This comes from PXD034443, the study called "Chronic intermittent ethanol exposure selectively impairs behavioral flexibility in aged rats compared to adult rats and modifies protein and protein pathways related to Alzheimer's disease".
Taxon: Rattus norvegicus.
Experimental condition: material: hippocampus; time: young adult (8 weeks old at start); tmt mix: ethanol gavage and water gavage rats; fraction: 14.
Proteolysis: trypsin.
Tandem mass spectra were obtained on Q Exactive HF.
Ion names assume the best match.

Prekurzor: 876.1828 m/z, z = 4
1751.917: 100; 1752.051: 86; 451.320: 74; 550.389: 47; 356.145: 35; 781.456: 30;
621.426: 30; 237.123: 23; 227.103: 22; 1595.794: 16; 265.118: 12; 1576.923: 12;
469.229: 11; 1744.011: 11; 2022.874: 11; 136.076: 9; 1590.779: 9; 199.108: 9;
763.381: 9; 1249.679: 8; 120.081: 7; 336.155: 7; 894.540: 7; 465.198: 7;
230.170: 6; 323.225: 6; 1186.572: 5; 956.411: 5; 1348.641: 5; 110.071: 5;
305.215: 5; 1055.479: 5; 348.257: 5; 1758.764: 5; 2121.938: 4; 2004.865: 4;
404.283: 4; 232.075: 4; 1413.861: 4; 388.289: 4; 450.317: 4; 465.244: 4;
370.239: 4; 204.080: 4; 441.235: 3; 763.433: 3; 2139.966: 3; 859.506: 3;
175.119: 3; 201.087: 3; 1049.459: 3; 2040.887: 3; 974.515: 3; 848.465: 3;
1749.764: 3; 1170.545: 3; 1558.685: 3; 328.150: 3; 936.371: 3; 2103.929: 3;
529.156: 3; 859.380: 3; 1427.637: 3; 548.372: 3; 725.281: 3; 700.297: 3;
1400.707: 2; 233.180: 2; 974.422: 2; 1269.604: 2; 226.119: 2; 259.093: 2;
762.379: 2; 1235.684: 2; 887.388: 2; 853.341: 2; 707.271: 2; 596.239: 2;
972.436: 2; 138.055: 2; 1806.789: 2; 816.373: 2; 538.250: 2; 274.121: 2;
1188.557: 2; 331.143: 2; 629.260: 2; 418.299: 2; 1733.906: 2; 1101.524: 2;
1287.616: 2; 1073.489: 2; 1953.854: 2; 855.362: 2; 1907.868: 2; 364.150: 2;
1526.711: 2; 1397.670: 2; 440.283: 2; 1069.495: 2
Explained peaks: 451.320 y1; 550.389 y2; 621.426 y3; 781.456 y4; 894.540 y5; 1249.679 y8; 848.465 y12++; 265.118 b2; 336.155 b3; 465.198 b4; 596.239 b5; 725.281 b6; 853.341 b7; 1749.764 b15; 1806.789 b16; 1953.854 b17; 2040.887 b18; 2139.966 b19; 707.271 b6-H2O; 936.371 b8-H2O; 1049.459 b9-H2O; 2022.874 b18-H2O; 2121.938 b19-H2O; 237.123 a2; 331.143 internal C(cam)AV; 356.145 internal PEE; 364.150 internal YAE; 469.229 internal LPEE; 629.260 internal PEELC(cam); 700.297 internal PEELC(cam)A; 110.071 imm H; 120.081 imm F; 136.076 imm Y; 305.215 whole tag
Peptide candidates:
1) TYAEMEQTITLDHSEGFSVLPEELC(cam)AVK(tmtpro): secure
Modifications: carbamidomethylation on C25 and a TMTpro tag on K28
Molecular formula: C147[13C]7H242N34[15N]2O52S2
Monoisotopic mass: 3500.7016 Da
Mass error: +0.1 ppm
Explained intensity: 45%
Bonds covered: 17 of 27
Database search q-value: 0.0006